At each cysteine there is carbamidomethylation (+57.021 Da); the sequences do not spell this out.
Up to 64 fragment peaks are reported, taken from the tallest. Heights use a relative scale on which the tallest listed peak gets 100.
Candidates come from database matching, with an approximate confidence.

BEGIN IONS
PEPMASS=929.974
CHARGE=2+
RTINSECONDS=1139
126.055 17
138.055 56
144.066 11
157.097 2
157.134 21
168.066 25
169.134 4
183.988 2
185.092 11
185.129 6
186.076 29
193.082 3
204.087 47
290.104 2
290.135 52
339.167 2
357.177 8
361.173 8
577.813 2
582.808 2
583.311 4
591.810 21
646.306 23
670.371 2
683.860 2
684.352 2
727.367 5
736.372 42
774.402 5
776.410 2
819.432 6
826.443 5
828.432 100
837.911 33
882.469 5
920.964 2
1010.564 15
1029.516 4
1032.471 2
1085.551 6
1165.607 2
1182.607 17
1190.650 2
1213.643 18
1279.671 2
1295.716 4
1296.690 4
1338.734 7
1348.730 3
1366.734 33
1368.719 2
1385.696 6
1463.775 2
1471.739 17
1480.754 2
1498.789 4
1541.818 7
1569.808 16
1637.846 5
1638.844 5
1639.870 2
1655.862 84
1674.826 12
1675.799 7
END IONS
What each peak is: 193.082: y2 +SS | 290.135: y3 +P | 361.173: y4 +A | 646.306: y7 +PTS | 774.402: y8 +K | 1471.739: y14 | 736.372: y14(2+) | 185.129: b2 +AI | 882.469: b8 | 1010.564: b9 +K | 1366.734: b13 | 1463.775: b14 +P | 727.367: y14-18(2+) | 1190.650: b11-18 | 1348.730: b13-18 | 157.134: a2 | 1338.734: a13 | 138.055: HexNAc fragment | 144.066: HexNAc fragment | 168.066: HexNAc-2H2O | 186.076: HexNAc-H2O | 204.087: HexNAc | 828.432: Y0(2+) | 1655.862: Y0 | 157.097: int PS-28 | 185.092: int PS | 357.177: int PTSA
Possible identities:
* AIPVSREEKPTSAPSS + O-linked sugar of composition HexNAc1 (+203.079 Da) (site open)	probable, 90%
Precursor neutral mass: 1857.933 Da

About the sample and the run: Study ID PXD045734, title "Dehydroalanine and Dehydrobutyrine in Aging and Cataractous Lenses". Taxonomy: Homo sapiens. The sample: material: lens fiber cells; extract: urea-insoluble fraction. Proteins were proteolysed with trypsin. Spectra were recorded on Q Exactive using HCD fragmentation.